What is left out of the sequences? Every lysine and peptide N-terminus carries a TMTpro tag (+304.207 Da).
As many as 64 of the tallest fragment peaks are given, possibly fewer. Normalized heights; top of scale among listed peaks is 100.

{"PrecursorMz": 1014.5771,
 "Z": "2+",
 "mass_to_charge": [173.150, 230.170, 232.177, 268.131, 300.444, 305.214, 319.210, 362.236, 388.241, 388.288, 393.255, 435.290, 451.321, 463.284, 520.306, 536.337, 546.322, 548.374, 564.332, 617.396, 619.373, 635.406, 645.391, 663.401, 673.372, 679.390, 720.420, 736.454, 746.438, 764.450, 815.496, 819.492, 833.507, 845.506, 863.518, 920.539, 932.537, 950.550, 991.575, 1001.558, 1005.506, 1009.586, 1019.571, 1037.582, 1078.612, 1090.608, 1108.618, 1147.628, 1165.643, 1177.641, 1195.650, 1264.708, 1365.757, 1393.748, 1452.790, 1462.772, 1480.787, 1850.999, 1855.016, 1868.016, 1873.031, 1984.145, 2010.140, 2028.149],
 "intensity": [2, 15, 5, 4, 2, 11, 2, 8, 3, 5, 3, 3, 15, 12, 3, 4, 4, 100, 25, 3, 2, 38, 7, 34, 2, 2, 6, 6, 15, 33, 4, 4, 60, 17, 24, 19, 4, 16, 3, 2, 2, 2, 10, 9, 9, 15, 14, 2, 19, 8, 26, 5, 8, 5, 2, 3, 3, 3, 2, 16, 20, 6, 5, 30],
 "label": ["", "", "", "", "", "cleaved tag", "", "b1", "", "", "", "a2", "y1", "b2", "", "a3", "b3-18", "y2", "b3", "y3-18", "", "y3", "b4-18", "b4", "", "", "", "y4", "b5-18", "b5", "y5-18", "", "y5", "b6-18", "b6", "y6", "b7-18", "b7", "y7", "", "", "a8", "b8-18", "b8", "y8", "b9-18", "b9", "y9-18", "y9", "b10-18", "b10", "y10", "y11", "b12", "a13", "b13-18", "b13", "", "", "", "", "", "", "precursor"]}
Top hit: GTTVTVSSASPTSPK (secure, 99%)
Molecular formula: C75[13C]14H152N18[15N]4O30; Monoisotopic mass: 2027.1396 Da; Error: +0.0 ppm; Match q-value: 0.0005; From protein: Immunoglobulin alpha-2 heavy chain (P0DOX2); Measured neutral mass: 2027.140 Da; Order not fixed by the main ion series: none

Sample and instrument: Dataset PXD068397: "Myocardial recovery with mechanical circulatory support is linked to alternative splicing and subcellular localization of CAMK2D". The biological material was derived from Homo sapiens. The study seeks molecular signatures of myocardial recovery (reverse remodeling) after left ventricular assist device support in heart failure. Paired pre- and post-LVAD myocardial samples from responders and non-responders, plus non-failing control hearts, were profiled by RNA-seq and TMT proteomics and phosphoproteomics, with follow-up in rodent cardiomyocytes and engineered heart tissues. Cleaved with trypsin. MS/MS acquired on Q Exactive HF-X. Fragment m/z values are singly charged equivalents where a charge could be assigned, and as recorded otherwise.